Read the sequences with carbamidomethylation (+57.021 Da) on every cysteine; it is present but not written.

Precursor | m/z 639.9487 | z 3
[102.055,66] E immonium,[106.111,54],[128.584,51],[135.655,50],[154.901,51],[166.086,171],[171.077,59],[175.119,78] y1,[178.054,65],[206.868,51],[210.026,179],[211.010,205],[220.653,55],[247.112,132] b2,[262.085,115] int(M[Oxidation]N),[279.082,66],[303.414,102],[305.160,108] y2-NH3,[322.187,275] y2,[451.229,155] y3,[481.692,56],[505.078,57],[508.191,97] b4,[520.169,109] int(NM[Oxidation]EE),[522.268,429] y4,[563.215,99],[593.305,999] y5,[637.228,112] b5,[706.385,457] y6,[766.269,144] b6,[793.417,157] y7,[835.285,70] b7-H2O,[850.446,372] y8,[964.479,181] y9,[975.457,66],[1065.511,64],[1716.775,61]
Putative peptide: VM[Oxidation]NM[Oxidation]EESTNGSLAAEFR
Confidence in the match: 99%
Modifications: oxidation on M2 and oxidation on M4
Calculated monoisotopic mass: 1916.8244 Da
Mass error: -0.1 ppm
Bond coverage: 13 of 16
From protein: Signal transducer and activator of transcription 1-alpha/beta (STAT1, P42224)
Location: 389-405
Species: Homo sapiens
Neutral mass: 1916.824 Da
Order not shown by the fragments: V1-M2, N3-M4, S7-T8

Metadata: The enzyme used for digestion was trypsin. The mass spectrometer used was Q Exactive, with HCD as the fragmentation method.